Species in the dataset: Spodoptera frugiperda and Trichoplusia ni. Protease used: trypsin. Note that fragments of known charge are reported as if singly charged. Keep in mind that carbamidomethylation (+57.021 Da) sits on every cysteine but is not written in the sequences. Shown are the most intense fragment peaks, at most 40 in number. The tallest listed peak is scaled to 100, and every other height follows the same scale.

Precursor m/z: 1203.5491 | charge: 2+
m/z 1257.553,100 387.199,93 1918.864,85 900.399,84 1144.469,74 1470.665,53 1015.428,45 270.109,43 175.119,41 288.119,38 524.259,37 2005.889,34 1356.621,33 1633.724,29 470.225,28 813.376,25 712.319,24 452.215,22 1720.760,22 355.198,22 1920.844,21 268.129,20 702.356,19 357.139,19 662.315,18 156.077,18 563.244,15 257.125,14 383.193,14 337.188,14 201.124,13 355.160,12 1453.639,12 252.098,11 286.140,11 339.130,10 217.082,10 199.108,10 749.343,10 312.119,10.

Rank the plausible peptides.
EGTISPTSYNVIEDSTGMHPDR (firm, 99%)

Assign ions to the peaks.
- y11+, 1257.553
- y3+, 387.199
- y17+, 1918.864
- y8+, 900.399
- y10+, 1144.469
- y13+, 1470.665
- y9+, 1015.428
- b3-H2O+, 270.109
- y1+, 175.119
- b3+, 288.119
- y4+, 524.259
- y18+, 2005.889
- y12+, 1356.621
- y14+, 1633.724
- b5-H2O+, 470.225
- y6+, 712.319
- y15+, 1720.760
- internal SPT-H2O, 268.129
- internal PTSYNV, 662.315
- internal PTSYN, 563.244
- b4-H2O+, 383.193
- internal IS, 201.124
- y13-NH3+, 1453.639
- internal SPT, 286.140
- internal PT, 199.108

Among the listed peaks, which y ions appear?
y1, y3, y4, y6, y8, y9, y10, y11, y12, y13, y14, y15, y17 and y18.

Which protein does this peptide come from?
Piwi-like protein Siwi (LOC118265711, A0A2H1VJ96, Spodoptera frugiperda), residues 816 to 837.

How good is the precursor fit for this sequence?
The calculated m/z comes out at 1203.5475, for an error of +1.3 ppm.